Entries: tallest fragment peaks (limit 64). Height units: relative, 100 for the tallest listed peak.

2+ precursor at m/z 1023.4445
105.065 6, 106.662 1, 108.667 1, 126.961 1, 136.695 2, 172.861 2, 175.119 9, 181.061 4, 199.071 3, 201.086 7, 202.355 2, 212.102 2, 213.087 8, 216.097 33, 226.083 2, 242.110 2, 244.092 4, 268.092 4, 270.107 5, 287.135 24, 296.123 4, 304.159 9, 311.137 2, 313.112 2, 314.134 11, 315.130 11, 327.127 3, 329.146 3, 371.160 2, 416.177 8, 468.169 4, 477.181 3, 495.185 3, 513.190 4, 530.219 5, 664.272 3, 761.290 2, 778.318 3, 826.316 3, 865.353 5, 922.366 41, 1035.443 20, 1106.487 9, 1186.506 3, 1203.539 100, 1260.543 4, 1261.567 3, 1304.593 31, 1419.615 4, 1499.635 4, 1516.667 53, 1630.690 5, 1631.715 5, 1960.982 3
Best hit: SQAENPDTPALGSNC[+57.0215]AEER (confidence 99%)
Backbone bonds with an ion: 15 of 18 | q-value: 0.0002 | Observed mass: 2044.874 Da | Stretches of unproven order: S1-Q2, C15-E17
What each peak is:
105.065 6 "unassigned", 106.662 1 "unassigned", 108.667 1 "unassigned", 126.961 1 "unassigned", 136.695 2 "unassigned", 172.861 2 "unassigned", 175.119 9 "y1", 181.061 4 "unassigned", 199.071 3 "b2-NH3", 201.086 7 "AE internal", 202.355 2 "unassigned", 212.102 2 "NP internal", 213.087 8 "PD internal", 216.097 33 "b2", 226.083 2 "EN-H2O internal", 242.110 2 "unassigned", 244.092 4 "EN internal", 268.092 4 "unassigned", 270.107 5 "b3-NH3", 287.135 24 "b3", 296.123 4 "PDT-H2O internal", 304.159 9 "y2", 311.137 2 "QAE-H2O internal", 313.112 2 "unassigned", 314.134 11 "PDT internal", 315.130 11 "AEN internal", 327.127 3 "NPD internal", 329.146 3 "QAE internal", 371.160 2 "unassigned", 416.177 8 "b4", 468.169 4 "unassigned", 477.181 3 "unassigned", 495.185 3 "unassigned", 513.190 4 "b5-NH3", 530.219 5 "b5", 664.272 3 "y5", 761.290 2 "y6-NH3", 778.318 3 "y6", 826.316 3 "b8-NH3", 865.353 5 "y7", 922.366 41 "y8", 1035.443 20 "y9", 1106.487 9 "y10", 1186.506 3 "y11-NH3", 1203.539 100 "y11", 1260.543 4 "unassigned", 1261.567 3 "unassigned", 1304.593 31 "y12", 1419.615 4 "y13", 1499.635 4 "y14-NH3", 1516.667 53 "y14", 1630.690 5 "unassigned", 1631.715 5 "unassigned", 1960.982 3 "unassigned"

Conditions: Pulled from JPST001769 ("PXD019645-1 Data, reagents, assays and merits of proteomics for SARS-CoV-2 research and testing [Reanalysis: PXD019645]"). Digest: trypsin. The experiment used Orbitrap Fusion Lumos as its mass spectrometer.